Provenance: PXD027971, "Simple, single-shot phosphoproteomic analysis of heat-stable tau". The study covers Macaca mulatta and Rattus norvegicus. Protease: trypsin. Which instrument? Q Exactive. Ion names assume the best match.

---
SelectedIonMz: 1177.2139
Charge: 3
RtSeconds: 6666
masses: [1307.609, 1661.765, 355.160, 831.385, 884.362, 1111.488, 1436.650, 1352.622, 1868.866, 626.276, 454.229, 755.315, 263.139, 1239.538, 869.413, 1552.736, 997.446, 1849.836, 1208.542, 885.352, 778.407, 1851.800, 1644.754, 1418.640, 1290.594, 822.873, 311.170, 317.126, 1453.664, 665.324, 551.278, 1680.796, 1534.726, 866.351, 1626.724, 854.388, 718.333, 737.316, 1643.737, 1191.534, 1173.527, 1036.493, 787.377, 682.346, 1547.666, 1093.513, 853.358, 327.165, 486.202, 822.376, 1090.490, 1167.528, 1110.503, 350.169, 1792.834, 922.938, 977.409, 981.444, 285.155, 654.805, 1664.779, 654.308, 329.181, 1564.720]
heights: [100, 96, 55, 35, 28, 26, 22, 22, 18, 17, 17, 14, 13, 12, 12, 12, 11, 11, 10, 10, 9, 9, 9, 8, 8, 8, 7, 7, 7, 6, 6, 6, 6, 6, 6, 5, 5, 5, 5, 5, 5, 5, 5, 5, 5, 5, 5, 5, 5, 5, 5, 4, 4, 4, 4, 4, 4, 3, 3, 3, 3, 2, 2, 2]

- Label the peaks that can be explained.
  454.23	y4+
626.28	y6+
755.32	y7+
884.36	y8+
997.45	y9+
1111.49	y10+
1307.61	y12+
654.31	y12++
1436.65	y13+
1564.72	y14+
1661.77	y15+
831.39	y15++
1849.84	y17+
263.14	b2+
350.17	b3+
853.36	b8+
981.44	b9+
1110.50	b10+
1239.54	b11+
1352.62	b12+
1453.66	b13+
1552.74	b14+
1680.80	b15+
869.41	b16++
1868.87	b17+
737.32	y7-H2O+
866.35	y8-H2O+
1290.59	y12-NH3+
1418.64	y13-H2O+
822.38	y15-H2O++
822.87	y15-NH3++
718.33	b13-H2O++
1534.73	b14-H2O+
285.16	int(VQG)
311.17	int(PVN)
317.13	int(QGM)
329.18	int(TVQ)
355.16	int(PQE)
486.20	int(MPQE)
551.28	int(PQEPV)
665.32	int(PQEPVN)
654.81	y12++ iso1

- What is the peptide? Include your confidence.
  YVSSEGTEKEEITVQGMPQEPVNIEEGDGYSK, probability 99%

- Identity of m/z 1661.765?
  m/z 1661.765 represents y15+, namely the last 15 residues (PQEPVNIEEGDGYSK), charge 1+.

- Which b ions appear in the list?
  b2, b3, b8, b9, b10, b11, b12, b13, b14, b15, b16 and b17.

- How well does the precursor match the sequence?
  That is an error of +3.1 ppm, since the calculated m/z is 1177.2103.

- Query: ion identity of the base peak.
  The m/z 1307.609 peak is y12+, meaning the last 12 residues (PVNIEEGDGYSK), charge 1+.